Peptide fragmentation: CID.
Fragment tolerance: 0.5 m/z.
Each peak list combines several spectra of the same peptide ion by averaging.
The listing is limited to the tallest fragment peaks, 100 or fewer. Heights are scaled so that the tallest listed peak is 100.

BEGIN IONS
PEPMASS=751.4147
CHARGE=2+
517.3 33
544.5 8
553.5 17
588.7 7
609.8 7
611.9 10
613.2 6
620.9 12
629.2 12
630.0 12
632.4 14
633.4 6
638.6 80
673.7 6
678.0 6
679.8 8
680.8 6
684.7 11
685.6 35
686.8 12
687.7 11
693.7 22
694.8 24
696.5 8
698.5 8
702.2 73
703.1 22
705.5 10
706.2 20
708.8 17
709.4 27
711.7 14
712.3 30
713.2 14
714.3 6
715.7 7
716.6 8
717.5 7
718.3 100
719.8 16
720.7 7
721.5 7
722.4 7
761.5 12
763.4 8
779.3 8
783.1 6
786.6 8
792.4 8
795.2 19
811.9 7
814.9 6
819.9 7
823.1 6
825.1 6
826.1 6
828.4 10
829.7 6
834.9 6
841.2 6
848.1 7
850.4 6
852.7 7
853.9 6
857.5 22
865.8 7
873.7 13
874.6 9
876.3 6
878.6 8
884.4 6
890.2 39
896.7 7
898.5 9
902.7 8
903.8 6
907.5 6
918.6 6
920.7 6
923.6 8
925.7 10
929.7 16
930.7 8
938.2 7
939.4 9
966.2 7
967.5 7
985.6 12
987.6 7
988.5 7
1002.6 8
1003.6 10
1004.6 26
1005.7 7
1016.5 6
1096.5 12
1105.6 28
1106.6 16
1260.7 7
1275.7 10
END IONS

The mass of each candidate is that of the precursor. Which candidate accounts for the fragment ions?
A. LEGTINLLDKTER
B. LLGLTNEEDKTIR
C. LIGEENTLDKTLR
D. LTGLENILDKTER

Chosen: B (LLGLTNEEDKTIR).

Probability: 99%
Fragment ions:
- 517.3: y4
- 632.4: y5 +D
- 761.5: y6 +E
- 1004.6: y8 +NE
- 1105.6: y9 +T
- 553.5: y9^2
- 1275.7: y11 +GL
- 638.6: y11^2
- 985.6: b9
- 967.5: b9-H2O
- 1096.5: b10-NH3
- 633.4: y5 13C
- 1005.7: y8 13C
- 1106.6: y9 13C